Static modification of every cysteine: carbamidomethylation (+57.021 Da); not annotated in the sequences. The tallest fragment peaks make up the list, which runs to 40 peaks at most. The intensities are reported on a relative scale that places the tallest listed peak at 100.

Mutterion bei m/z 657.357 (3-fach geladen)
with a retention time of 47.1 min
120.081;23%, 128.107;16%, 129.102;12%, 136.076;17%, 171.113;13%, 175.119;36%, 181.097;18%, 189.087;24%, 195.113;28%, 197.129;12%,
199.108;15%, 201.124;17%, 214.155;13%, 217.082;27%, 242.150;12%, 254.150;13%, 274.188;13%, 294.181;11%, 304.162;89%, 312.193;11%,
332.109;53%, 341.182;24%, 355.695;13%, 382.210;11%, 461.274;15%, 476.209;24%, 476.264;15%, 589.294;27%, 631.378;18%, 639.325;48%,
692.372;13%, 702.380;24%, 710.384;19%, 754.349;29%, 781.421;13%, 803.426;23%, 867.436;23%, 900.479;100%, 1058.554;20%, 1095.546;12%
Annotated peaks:
| m/z | ion |
|---|---|
| 171.113 | LG internal |
| 175.119 | y1 |
| 181.097 | PT-H2O internal |
| 199.108 | PT internal |
| 201.124 | LS internal |
| 214.155 | a2 |
| 242.150 | b2 |
| 294.181 | PTL-H2O internal |
| 304.162 | y2 |
| 312.193 | PTL internal |
| 476.209 | y4 |
| 589.294 | y5 |
| 702.380 | y6 |
| 710.384 | b7-H2O |
| 781.421 | b8-H2O |
| 803.426 | y7 |
| 900.479 | y8 |
| 1058.554 | y10 |
Leading candidate: QLINTASALSAPTLLGDER, 99%
PTMs: none
Elemental formula: C84H144N24O30
From protein: Nucleoporin p54 (NUP54, Q7Z3B4)
Residues whose order the peaks leave open: Q1-L2, I3-L9, S10-A11, G16-D17

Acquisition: Organism: Homo sapiens. Sample details: material: ejaculated spermatozoa. Acquired with HCD fragmentation.